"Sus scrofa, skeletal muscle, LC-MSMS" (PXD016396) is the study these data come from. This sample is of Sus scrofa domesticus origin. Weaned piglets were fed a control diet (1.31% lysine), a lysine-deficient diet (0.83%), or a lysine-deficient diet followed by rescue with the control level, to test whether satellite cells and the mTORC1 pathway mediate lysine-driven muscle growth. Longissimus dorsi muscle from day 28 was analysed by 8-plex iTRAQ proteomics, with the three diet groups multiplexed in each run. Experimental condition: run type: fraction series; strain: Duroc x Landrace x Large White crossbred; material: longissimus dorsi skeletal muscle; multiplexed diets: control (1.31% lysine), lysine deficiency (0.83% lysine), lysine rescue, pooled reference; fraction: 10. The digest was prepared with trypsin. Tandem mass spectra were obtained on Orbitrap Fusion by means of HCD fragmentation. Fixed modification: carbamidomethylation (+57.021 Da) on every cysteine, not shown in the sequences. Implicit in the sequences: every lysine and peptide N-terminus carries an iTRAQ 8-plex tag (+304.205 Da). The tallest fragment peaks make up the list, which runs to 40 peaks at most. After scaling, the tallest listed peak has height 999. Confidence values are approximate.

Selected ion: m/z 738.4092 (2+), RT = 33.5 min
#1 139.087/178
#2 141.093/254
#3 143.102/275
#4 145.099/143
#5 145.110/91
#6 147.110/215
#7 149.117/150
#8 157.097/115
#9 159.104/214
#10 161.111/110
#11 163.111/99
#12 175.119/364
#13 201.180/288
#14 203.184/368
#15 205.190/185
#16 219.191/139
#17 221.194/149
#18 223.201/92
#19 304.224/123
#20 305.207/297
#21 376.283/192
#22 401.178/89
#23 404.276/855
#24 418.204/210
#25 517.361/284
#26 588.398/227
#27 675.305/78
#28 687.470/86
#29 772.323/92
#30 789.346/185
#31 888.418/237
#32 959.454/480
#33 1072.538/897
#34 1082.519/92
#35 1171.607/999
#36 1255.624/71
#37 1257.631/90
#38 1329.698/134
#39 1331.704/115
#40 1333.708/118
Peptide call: VLAVNQENER (99%)
Mods: only the fixed ones
Molecular formula: C55[13C]7H106N19[15N]O21
Monoisotopic mass: 1474.8047 Da
Mass error: -0.6 ppm
Taxon: Sus scrofa
Observed mass: 1474.804 Da
Ion assignments:
mz,ion
175.119,y1
376.283,a1
401.178,y3-NH3
418.204,y3
517.361,b2
588.398,b3
675.305,y5
687.470,b4
772.323,y6-NH3
789.346,y6
888.418,y7
959.454,y8
1072.538,y9